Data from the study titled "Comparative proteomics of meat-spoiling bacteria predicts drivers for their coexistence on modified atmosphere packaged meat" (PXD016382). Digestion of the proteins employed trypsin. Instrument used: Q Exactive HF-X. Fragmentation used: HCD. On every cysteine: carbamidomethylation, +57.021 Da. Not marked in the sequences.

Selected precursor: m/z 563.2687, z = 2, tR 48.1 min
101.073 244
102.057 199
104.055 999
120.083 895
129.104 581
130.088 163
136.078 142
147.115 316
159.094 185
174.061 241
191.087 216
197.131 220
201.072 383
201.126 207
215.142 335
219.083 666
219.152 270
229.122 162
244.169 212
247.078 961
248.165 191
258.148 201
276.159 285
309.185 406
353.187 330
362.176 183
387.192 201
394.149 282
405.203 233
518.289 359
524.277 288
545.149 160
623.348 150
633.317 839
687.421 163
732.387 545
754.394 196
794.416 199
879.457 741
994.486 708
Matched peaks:
147.115,y1 +K
276.159,y2 +E
405.203,y3 +E
518.289,y4 +I
633.317,y5 +D
732.387,y6 +V
879.457,y7 +F
994.486,y8 +D
247.078,b2 +MD
394.149,b3 +F
129.104,y1-H2O
130.088,y1-NH3
258.148,y2-H2O
387.192,y3-H2O
219.083,a2
201.126,int DI-CO
229.122,int DI
362.176,int DFV
102.057,immonium E
104.055,immonium M
120.083,immonium F
What it could be: {"MDFVDIEEK": 0.99}
Modified residues: none; Chemical formula: C49H76N10O18S; Theoretical neutral mass: 1124.5060 Da; Organism: Carnobacterium maltaromaticum; Observed mass: 1124.523 Da; Order not shown by the fragments: none